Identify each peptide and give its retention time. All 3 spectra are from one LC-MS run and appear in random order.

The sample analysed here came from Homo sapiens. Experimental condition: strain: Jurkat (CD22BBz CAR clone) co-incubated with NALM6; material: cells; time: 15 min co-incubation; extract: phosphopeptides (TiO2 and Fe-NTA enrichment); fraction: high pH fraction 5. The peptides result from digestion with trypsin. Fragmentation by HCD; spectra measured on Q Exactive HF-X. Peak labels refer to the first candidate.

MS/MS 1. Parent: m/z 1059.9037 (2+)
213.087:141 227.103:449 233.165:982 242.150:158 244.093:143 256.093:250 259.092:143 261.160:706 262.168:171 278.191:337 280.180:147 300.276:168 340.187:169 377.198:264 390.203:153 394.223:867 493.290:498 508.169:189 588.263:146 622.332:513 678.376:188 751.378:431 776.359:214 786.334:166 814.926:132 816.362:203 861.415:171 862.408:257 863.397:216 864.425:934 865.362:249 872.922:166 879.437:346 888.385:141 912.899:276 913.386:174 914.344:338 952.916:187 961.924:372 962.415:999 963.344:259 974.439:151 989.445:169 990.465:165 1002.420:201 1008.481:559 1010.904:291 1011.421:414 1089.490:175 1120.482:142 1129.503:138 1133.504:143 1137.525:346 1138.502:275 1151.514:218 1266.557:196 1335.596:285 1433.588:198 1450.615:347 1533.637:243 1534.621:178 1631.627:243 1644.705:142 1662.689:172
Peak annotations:
ion	m/z
a2	233.17
int(NE)	244.09
int(EE)	259.09
b2	261.16
y2-H2O	262.17
y2	280.18
y3-NH3	377.20
b3	390.20
y3	394.22
y4	493.29
b5-H3PO4	588.26
y5	622.33
y6	751.38
y7-H2O	861.42
y7-NH3	862.41
y7	879.44
y8-H2O	990.47
y8	1008.48
parent-H3PO4^2	1010.90
y9-NH3	1120.48
y9	1137.53
y10	1266.56
y11-H3PO4	1335.60
y12-H3PO4	1450.62
y13-H3PO4	1631.63
Best match: FLET(+79.97)DS(+79.97)EEEQEEVNEK(+4.03)
Probability: 0.99
Could also be: none
Retention time: 69.5 min

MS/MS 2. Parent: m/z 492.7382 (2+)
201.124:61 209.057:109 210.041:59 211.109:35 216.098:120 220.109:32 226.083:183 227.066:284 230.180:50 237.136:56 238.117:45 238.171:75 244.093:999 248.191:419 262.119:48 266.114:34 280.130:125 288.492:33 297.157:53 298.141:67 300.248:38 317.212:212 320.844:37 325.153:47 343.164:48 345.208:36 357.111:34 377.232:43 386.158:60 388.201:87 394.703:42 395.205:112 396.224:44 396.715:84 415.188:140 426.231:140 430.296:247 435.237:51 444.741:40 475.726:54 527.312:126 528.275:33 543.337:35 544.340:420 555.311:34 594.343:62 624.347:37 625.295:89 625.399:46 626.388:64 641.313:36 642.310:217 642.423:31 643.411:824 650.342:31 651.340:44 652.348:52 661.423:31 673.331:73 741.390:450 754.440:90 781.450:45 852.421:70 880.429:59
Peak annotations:
ion	m/z
a2	216.10
b2-H2O	226.08
b2-NH3	227.07
y2-H2O	230.18
b2	244.09
y2	248.19
y3-H3PO4	317.21
b3-H2O	325.15
b3	343.16
y3	415.19
y4-H3PO4	430.30
y4	528.28
y5-H3PO4	544.34
y5-NH3	625.30
y5	642.31
y6-H3PO4	643.41
y6	741.39
y7-NH3	852.42
Best match: DQVNLS(+79.97)PK(+4.03)
Probability: 0.99
Could also be: none
Retention time: 34.8 min

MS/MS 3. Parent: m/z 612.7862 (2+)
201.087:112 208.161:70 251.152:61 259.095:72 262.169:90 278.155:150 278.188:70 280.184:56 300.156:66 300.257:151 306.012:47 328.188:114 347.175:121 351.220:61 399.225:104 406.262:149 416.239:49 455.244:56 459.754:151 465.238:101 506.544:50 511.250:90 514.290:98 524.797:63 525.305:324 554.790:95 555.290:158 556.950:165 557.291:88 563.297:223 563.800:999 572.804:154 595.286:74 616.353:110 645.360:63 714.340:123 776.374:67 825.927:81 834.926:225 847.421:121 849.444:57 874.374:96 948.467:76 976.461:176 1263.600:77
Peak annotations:
ion	m/z
int(AE)	201.09
y2-H2O	262.17
b2	278.16
y2	280.18
b3-H3PO4	347.18
y3	351.22
y4	511.25
parent-H3PO4^2	563.80
b6-H3PO4	616.35
b6	714.34
b7-H3PO4	776.37
b8-H3PO4	847.42
y8-H3PO4	849.44
b7	874.37
b9-H3PO4	976.46
Best match: R(+6.02)DS(+79.97)IGVC(+57.02)AEK(+4.03)
Probability: 0.99
Could also be: none
Retention time: 16.3 min